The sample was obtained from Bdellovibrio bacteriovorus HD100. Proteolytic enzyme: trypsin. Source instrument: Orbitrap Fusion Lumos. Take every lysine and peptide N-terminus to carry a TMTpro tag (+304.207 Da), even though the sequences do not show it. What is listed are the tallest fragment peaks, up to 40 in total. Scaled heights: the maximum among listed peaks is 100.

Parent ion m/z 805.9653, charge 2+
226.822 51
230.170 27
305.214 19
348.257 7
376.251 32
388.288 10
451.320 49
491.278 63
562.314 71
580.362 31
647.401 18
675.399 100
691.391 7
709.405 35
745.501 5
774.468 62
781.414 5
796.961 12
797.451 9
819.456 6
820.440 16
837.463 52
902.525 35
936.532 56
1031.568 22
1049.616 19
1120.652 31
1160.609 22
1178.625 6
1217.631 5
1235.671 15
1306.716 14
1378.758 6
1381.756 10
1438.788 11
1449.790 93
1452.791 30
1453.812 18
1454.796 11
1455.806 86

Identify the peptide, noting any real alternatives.
ADAIVQEEK (secure)

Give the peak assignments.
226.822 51 unknown
230.170 27 unknown
305.214 19 whole tag
348.257 7 a1
376.251 32 b1
388.288 10 unknown
451.320 49 y1
491.278 63 b2
562.314 71 b3
580.362 31 y2
647.401 18 a4
675.399 100 b4
691.391 7 y3-18
709.405 35 y3
745.501 5 unknown
774.468 62 b5
781.414 5 unknown
796.961 12 parent-18^2
797.451 9 parent-17^2
819.456 6 y4-18
820.440 16 y4-17
837.463 52 y4
902.525 35 b6
936.532 56 y5
1031.568 22 b7
1049.616 19 y6
1120.652 31 y7
1160.609 22 b8
1178.625 6 unknown
1217.631 5 unknown
1235.671 15 y8
1306.716 14 unknown
1378.758 6 unknown
1381.756 10 unknown
1438.788 11 unknown
1449.790 93 unknown
1452.791 30 unknown
1453.812 18 unknown
1454.796 11 unknown
1455.806 86 unknown

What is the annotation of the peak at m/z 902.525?
m/z 902.525 is identified as b6, representing the first 6 residues (ADAIVQ), charge 1+.

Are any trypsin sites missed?
Zero.

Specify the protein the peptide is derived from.
Ribonuclease Y 2 (rny2, Q6ML54), residues 96 to 104.

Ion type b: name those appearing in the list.
b1, b2, b3, b4, b5, b6, b7 and b8.